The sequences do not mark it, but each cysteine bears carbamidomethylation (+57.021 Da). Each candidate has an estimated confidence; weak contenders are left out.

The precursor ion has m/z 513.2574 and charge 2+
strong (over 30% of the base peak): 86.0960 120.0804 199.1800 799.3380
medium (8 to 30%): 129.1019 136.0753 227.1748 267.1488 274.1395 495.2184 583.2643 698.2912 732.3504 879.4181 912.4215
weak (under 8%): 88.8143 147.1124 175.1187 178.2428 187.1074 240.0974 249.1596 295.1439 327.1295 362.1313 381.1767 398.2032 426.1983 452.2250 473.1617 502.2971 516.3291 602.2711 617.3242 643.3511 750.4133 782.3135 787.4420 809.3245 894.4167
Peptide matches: {"LITDMNYR": "almost certain, 99%"}
Formula: C44H72N12O14S
Theoretical neutral mass: 1024.5012 Da
Observed mass: 1024.500 Da
Marked peaks:
86.0960: imm. L/I
136.0753: imm. Y
175.1187: y1
199.1800: a2
227.1748: b2
452.2250: y3
583.2643: y4
698.2912: y5
782.3135: y6-NH3
799.3380: y6
894.4167: y7-H2O
912.4215: y7

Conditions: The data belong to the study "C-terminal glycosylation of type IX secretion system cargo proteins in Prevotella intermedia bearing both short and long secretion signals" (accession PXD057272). organism=Prevotella intermedia ATCC 25611 = DSM 20706. Proteolytic enzyme: trypsin. Measured on Orbitrap Fusion Lumos (HCD).